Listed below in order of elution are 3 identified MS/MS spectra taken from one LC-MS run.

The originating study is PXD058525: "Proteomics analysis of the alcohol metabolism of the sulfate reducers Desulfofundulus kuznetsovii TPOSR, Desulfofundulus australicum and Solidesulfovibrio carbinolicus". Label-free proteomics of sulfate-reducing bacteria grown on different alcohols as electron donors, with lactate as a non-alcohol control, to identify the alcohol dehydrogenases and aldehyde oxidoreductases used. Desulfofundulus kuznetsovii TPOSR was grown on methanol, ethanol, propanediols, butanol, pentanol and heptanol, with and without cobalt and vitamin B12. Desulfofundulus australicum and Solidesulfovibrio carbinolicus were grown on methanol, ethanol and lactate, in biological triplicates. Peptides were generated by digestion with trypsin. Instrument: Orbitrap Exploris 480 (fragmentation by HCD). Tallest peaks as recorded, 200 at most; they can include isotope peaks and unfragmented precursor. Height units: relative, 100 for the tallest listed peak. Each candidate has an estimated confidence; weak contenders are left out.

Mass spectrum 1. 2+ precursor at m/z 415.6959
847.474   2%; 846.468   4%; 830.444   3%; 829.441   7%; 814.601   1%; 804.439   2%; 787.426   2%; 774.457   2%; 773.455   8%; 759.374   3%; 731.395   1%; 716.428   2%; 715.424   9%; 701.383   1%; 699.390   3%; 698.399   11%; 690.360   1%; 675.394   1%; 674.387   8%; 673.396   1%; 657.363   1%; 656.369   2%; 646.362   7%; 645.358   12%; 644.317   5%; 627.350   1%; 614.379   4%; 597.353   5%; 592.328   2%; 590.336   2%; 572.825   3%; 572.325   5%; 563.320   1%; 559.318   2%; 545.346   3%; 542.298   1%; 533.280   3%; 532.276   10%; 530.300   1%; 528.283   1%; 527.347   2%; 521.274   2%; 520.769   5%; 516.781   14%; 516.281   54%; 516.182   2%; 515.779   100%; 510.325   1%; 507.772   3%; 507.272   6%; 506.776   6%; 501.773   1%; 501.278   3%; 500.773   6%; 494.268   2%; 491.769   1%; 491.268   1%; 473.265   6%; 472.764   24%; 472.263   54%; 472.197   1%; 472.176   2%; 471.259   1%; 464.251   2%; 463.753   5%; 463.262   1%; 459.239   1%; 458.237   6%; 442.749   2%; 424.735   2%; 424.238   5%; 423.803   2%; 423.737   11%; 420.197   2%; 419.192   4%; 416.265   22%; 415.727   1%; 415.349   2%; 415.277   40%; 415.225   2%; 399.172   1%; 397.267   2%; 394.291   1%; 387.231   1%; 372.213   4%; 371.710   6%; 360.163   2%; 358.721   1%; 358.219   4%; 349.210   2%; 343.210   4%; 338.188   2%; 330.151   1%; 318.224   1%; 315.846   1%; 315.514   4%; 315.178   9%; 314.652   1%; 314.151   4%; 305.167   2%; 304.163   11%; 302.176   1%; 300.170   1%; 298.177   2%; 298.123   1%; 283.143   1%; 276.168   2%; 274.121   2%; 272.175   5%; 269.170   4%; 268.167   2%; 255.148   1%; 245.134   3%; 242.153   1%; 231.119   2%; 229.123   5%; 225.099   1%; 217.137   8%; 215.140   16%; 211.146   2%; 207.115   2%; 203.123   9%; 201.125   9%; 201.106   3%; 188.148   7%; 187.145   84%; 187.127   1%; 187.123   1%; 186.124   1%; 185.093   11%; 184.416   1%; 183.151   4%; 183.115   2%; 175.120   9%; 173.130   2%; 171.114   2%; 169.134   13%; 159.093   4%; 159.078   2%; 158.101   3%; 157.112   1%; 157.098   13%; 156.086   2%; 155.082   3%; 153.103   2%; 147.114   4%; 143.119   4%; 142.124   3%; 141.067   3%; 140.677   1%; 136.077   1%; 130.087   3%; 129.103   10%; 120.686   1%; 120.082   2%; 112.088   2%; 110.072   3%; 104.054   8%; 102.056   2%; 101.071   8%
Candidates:
* ADWDAPR [strong]
Precursor mass error: +6.5 ppm
Cleavages seen: 5 of 6
Precursor neutral mass: 829.377 Da
Residues the ladder does not order: A1-D2
Assignments: imm R-17 112.088, a2 159.078, imm W 159.093, y1 175.120, y2-17 255.148, y2 272.175, y5-17(2+) 314.151, y5-17(2+) iso1 314.652, y3 343.210, y4 458.237, y4 iso1 459.239, y5 644.317
Probable second peptide in the scan: SPLLDER/2 at m/z 415.23, with b2 185.093, b3 298.177, y2 304.163, y3 419.192, y4 532.276, y5 645.358

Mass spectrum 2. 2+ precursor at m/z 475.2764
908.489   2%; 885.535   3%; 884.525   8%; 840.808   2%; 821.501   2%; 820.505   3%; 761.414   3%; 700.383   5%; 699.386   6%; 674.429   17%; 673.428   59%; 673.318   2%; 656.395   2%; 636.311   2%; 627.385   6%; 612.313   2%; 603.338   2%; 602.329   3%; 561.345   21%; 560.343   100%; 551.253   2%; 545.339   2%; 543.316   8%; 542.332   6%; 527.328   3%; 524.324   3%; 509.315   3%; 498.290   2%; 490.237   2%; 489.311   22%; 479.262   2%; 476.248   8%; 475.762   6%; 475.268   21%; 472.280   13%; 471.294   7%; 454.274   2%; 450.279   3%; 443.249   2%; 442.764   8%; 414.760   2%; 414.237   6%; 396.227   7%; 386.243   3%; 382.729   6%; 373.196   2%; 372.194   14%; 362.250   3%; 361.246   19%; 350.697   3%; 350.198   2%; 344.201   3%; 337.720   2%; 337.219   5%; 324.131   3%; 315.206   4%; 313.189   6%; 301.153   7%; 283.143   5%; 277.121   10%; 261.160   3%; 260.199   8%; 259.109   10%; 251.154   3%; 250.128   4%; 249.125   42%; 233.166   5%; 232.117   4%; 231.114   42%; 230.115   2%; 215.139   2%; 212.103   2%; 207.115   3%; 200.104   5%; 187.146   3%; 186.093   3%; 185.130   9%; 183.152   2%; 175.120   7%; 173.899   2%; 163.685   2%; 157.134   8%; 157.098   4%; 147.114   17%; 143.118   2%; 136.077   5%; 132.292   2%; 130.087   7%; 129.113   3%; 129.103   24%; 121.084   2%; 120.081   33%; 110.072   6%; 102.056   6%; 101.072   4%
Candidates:
* EFLAQTLK [very strong]
Precursor mass error: +10.7 ppm
Cleavages seen: 7 of 7
Precursor neutral mass: 948.538 Da
Residues the ladder does not order: none
Assignments: imm Q 101.072, a1 102.056, imm F 120.081, imm F iso1 121.084, y1-18 129.103, y1-17 130.087, y1 147.114, int(LA-28) 157.134, int(LA) 185.130, int(TL-28) 187.146, int(AQ) 200.104, int(QT-18) 212.103, int(TL) 215.139, int(QT) 230.115, int(FL-28) 233.166, a2 249.125, a2 iso1 250.128, b2-18 259.109, y2 260.199, int(FL) 261.160, b2 277.121, int(AQT-18) 283.143, int(AQT) 301.153, int(LAQ) 313.189, y6(2+) 337.219, y6(2+) iso1 337.720, y3 361.246, y3 iso1 362.250, b3-18 372.194, b3-18 iso1 373.196, int(LAQT) 414.237, y4-18 471.294, y4-17 472.280, y4 489.311, y5-18 542.332, y5-17 543.316, y5 560.343, y5 iso1 561.345, y6-17 656.395, b6-17 673.318, y6 673.428, y6 iso1 674.429, y7 820.505, y7 iso1 821.501

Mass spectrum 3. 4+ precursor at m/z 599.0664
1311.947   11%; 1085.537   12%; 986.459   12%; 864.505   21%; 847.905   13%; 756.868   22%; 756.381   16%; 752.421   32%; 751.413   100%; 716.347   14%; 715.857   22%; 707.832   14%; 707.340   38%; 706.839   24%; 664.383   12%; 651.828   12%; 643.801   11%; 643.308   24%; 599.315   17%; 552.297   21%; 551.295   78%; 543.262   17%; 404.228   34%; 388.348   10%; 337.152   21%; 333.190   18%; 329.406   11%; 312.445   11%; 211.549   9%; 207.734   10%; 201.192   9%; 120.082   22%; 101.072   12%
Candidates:
* QPQYKPM(ox)NVAEQVISLFAGTR [strong]
Precursor mass error: +6.5 ppm
Cleavages seen: 6 of 20
Precursor neutral mass: 2392.236 Da
Residues the ladder does not order: Q1-V13, G19-R21
Assignments: a1 101.072, imm F 120.082, y3 333.190, b3-17 337.152, y4 404.228, b9-17(2+) 543.262, y5 551.295, y5 iso1 552.297, b11-17(2+) 643.308, y6 664.383, b12-18(2+) 706.839, b12-17(2+) 707.340, y7 751.413, y7 iso1 752.421, b13-18(2+) 756.381, b13-17(2+) 756.868, y8 864.505